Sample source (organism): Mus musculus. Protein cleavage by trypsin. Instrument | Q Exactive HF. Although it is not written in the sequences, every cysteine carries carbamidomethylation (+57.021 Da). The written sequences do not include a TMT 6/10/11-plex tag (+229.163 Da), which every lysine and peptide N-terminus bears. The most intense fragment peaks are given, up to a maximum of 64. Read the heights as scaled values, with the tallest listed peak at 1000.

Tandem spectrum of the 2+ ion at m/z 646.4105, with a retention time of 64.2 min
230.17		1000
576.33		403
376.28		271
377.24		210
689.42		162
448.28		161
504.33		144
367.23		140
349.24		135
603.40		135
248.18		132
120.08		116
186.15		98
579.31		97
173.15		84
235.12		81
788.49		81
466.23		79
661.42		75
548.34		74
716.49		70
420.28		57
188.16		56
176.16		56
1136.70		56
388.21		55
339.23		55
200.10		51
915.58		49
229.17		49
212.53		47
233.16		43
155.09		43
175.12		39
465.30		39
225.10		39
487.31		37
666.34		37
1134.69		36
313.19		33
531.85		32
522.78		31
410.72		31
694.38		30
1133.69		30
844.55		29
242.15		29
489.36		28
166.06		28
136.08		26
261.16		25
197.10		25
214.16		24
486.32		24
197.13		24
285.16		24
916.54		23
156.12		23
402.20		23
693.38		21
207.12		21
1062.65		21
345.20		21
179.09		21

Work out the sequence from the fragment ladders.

A precursor at m/z 646.4105 with charge 2+ means a neutral mass of 1290.806 Da.

From the C-terminus, the y series, with water plus one proton (19.018) as its origin:
y1 376.28: +357.26 = K(+229.16)
y2 504.33: +128.05 = Q
y3 603.40: +99.07 = V
y4 716.49: +113.09 = L/I
y5 844.55: +128.06 = Q
y6 915.58: +71.03 = A
Step from the last y ion to MH+: 376.23 = F with the terminal +229.16

The b-ion series, read from the N-terminus, with a start of 1.007 (one proton):
b1 377.24: +376.23 = F with the terminal +229.16
b2 448.28: +71.04 = A
b3 576.33: +128.05 = Q
b4 689.42: +113.09 = L/I
b5 788.49: +99.07 = V
b6 916.54: +128.05 = Q
Step from the final b ion to the whole peptide (MH+ - H2O): 357.26 = K(+229.16)

The spectrum matches FAQIVQK, whose calculated mass is 1290.807 Da. The masses do not tell L from I, so that choice is not read from the ladders.

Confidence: very high
Labelled peaks: 376.28 -> y_1+, 504.33 -> y_2+, 603.40 -> y_3+, 716.49 -> y_4+, 844.55 -> y_5+, 915.58 -> y_6+, 377.24 -> b_1+, 448.28 -> b_2+, 576.33 -> b_3+, 689.42 -> b_4+, 788.49 -> b_5+, 916.54 -> b_6+, 486.32 -> y_2-H2O+, 487.31 -> y_2-NH3+, 349.24 -> a_1+, 420.28 -> a_2+, 548.34 -> a_3+, 661.42 -> a_4+, 200.10 -> AQ internal, 214.16 -> QI-CO internal, 242.15 -> QI internal, 313.19 -> AQI internal, 120.08 -> imm. F, 230.17 -> intact tag